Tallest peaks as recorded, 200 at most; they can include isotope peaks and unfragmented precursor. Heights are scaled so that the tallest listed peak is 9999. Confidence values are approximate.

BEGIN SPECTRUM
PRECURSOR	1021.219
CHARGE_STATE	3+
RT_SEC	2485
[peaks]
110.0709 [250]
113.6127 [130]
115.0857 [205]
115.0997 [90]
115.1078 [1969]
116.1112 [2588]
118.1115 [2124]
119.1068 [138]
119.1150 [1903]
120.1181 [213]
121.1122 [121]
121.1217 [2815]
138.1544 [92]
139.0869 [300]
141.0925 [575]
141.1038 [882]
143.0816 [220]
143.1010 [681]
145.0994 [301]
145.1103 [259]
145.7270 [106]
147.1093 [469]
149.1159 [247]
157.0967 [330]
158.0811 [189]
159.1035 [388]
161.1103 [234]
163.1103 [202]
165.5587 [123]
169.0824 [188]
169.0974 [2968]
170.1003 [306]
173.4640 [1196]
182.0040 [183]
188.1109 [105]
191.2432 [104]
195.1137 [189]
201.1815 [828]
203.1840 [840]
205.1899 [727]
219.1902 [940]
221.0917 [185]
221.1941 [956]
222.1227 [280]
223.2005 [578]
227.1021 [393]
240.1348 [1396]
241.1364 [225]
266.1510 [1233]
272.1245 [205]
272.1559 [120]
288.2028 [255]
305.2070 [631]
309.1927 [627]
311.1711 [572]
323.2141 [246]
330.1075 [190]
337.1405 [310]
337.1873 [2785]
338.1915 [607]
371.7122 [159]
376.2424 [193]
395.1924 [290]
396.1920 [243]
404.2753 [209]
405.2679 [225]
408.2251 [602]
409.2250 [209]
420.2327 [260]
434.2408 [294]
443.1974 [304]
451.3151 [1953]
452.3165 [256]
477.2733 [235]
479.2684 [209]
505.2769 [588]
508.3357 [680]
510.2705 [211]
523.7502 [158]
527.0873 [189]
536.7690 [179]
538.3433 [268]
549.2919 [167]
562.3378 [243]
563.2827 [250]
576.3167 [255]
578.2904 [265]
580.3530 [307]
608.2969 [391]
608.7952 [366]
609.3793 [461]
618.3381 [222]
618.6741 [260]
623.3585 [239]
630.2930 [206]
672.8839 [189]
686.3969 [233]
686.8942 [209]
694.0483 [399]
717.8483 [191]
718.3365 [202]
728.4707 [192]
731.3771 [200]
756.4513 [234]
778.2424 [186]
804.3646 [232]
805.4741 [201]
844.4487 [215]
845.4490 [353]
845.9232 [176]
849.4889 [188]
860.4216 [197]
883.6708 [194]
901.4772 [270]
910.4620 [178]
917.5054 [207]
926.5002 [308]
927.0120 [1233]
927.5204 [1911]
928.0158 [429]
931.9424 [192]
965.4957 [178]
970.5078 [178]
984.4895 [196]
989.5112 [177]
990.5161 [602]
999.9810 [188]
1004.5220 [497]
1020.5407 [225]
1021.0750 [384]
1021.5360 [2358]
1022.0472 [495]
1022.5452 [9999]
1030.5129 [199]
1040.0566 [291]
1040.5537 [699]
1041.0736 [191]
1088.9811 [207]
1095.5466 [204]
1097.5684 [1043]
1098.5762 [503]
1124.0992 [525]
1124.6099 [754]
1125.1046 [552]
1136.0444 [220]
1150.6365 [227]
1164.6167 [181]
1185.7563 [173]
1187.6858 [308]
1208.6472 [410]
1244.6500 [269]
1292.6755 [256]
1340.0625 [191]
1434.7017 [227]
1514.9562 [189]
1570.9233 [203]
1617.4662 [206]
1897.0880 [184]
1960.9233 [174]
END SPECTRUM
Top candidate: AAPAPAPAPAPAPEPPK[iTRAQ8plex]EPEFDASK[iTRAQ8plex]
Probability: 98%
Chemical formula: C126[13C]14H217N33[15N]2O41; Backbone bonds with an ion: 13 of 24; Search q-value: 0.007; Observed mass: 3060.635 Da
Explained peaks: 121.12 = reporter ion | 337.19 = int(APAP) | 116.11 = reporter ion | 118.11 = reporter ion | 115.11 = reporter ion | 451.32 = y1 | 927.52 = y11++ M+1 | 119.12 = reporter ion | 240.13 = b3 | 927.01 = y11++ | 266.15 = int(PAP) | 1097.57 = y7 | 1124.61 = y15++ M+1 | 1040.55 = y13++ M+1 | 338.19 = int(APAP) M+1 | 408.23 = b5 | 505.28 = int(PAPAPA) | 311.17 = b4 | 1125.10 = y15++ M+2 | 1124.10 = y15++ | 1098.58 = y7 M+1 | 609.38 = y3 | 928.02 = y11++ M+2 | 434.24 = int(PAPAP) | 1040.06 = y13++ | 395.19 = int(PAPE) | 222.12 = b3-H2O | 538.34 = y2 | 452.32 = y1 M+1 | 576.32 = b7 | 563.28 = int(PAPAPE) | 756.45 = int(EPPK[iTRAQ8plex]) | 1150.64 = y16-H2O++ | 241.14 = b3 M+1 | 143.08 = b2 | 120.12 = reporter ion | 409.23 = b5 M+1 | 479.27 = b6 | 549.29 = y7++ | 119.11 = reporter ion | 121.11 = reporter ion

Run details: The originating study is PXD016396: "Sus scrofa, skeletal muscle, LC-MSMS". The sample originates from Sus scrofa domesticus. The sample: run type: fraction series; strain: Duroc x Landrace x Large White crossbred; material: longissimus dorsi skeletal muscle; multiplexed diets: control (1.31% lysine), lysine deficiency (0.83% lysine), lysine rescue, pooled reference; fraction: 8. Enzyme used for proteolysis: trypsin. Instrument: Orbitrap Fusion, HCD.